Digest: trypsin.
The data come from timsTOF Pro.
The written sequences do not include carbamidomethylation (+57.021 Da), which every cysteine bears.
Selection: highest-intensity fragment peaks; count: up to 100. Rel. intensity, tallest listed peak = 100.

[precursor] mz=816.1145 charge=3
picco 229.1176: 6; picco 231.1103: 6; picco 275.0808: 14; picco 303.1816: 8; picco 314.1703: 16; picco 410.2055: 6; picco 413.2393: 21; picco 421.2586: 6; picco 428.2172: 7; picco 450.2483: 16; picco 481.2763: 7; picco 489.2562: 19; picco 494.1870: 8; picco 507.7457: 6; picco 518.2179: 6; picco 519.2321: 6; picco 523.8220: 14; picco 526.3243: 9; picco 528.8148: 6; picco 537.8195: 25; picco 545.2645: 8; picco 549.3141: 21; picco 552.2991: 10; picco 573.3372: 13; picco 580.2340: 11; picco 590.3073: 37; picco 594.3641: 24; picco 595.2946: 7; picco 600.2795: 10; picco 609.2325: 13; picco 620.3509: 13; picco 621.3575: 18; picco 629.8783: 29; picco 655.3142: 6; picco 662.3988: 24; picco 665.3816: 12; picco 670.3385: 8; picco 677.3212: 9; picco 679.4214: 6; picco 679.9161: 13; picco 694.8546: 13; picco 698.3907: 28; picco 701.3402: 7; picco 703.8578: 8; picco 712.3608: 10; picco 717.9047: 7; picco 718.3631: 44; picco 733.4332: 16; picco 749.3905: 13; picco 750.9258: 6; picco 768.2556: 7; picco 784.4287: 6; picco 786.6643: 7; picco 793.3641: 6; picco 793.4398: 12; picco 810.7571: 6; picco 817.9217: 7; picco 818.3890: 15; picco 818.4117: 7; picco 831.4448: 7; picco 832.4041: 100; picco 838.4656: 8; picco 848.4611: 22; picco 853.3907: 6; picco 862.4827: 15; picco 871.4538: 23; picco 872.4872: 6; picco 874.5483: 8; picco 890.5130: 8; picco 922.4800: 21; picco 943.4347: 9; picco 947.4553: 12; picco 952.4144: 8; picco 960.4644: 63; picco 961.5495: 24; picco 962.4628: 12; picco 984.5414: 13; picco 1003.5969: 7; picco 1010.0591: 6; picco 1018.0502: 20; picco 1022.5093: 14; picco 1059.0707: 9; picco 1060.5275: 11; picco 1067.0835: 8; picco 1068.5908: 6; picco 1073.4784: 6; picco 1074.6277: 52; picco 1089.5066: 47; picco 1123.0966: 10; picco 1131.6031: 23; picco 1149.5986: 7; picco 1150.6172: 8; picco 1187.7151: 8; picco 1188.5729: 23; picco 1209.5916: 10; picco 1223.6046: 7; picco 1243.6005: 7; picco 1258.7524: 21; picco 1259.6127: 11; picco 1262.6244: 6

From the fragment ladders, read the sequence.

The precursor sits at m/z 816.1145 with charge 3+, so the neutral mass is 2445.322 Da.

y series | from C-terminus | start H2O + H+ (19.018):
y2 303.1816: +284.1638 = possibly Q + R (order not shown)
y3 489.2562: +186.0746 = W
y4 590.3073: +101.0511 = T
y5 718.3631: +128.0558 = Q
y6 832.4041: +114.0410 = N
y7 960.4644: +128.0603 = Q
y8 1089.5066: +129.0422 = E
y9 1188.5729: +99.0663 = V
y10 1259.6127: +71.0398 = A
The last y ion falls 1186.72 short of MH+, which corresponds to a gap of unknown composition

b ladder, starting at 1.007 for a proton, read from the N-terminus:
b? 314.1703: +313.1630 = a gap of unknown composition
b? 413.2393: +99.0690 = V
b? 526.3243: +113.0850 = L/I
b? 848.4611: +322.1368 = a gap of unknown composition
b? 961.5495: +113.0884 = L/I
b? 1074.6277: +113.0782 = L/I
b? 1187.7151: +113.0874 = L/I
b? 1258.7524: +71.0373 = A

That gives [313.1630]VL[322.1368]LLLAVEQNQTW[284.1638]; these steps do not settle the rest. Read L as L or I.

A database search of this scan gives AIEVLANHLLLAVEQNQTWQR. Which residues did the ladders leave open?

AIE weighs 313.164, for the gap of 313.1630.
ANH weighs 322.139, for the gap of 322.1368.
QR weighs 284.160, for the gap of 284.1638.
Total: 2445.313 Da calculated, 2445.322 Da from the precursor.

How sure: 99%
Peaks accounted for:
m/z 303.1816: y2
m/z 489.2562: y3
m/z 590.3073: y4
m/z 718.3631: y5
m/z 832.4041: y6
m/z 960.4644: y7
m/z 1089.5066: y8
m/z 1188.5729: y9
m/z 1259.6127: y10
m/z 1067.0835: y18^2+
m/z 1131.6031: y19^2+
m/z 314.1703: b3
m/z 413.2393: b4
m/z 526.3243: b5
m/z 848.4611: b8
m/z 961.5495: b9
m/z 481.2763: b9^2+
m/z 1074.6277: b10
m/z 537.8195: b10^2+
m/z 1187.7151: b11
m/z 594.3641: b11^2+
m/z 1258.7524: b12
m/z 629.8783: b12^2+
m/z 679.4214: b13^2+
m/z 701.3402: y5-NH3
m/z 943.4347: y7-NH3
m/z 1123.0966: y19-NH3^2+
m/z 831.4448: b8-NH3
m/z 528.8148: b10-H2O^2+
m/z 229.1176: internal EV
m/z 428.2172: internal AVEQ